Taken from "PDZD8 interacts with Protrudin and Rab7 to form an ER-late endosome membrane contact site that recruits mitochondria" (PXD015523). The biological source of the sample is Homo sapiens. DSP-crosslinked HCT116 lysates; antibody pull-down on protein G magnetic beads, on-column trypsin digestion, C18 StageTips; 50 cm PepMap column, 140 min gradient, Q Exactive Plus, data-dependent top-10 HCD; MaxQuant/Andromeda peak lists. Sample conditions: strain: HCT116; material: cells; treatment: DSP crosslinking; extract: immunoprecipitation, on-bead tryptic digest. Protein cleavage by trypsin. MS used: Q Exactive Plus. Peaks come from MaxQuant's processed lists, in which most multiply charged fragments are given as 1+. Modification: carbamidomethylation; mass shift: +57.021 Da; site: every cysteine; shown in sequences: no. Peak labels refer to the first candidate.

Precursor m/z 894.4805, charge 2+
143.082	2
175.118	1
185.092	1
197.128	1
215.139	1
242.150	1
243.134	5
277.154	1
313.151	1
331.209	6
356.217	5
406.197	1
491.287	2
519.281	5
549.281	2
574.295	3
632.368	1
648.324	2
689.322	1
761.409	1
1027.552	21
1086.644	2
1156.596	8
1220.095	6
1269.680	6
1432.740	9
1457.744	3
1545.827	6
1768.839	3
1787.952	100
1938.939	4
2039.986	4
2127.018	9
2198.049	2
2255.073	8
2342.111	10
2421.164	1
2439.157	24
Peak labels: 175.118 y1; 331.209 y3; 574.295 y6; 689.322 y7; 1027.552 y10; 1156.596 y11; 1269.680 y12; 1432.740 y13; 1545.827 y14; 243.134 b2; 356.217 b3; 519.281 b4; 632.368 b5; 761.409 b6; 1457.744 b13; 215.139 a2; 491.287 a4; 1787.952 precursor; 406.197 internal EIY
Peptide call: LEIYLEPLKDAGDGVR (firm)
Formula: C80H130N20O26
Bonds covered: 9 of 15
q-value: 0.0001
Precursor neutral mass: 1786.946 Da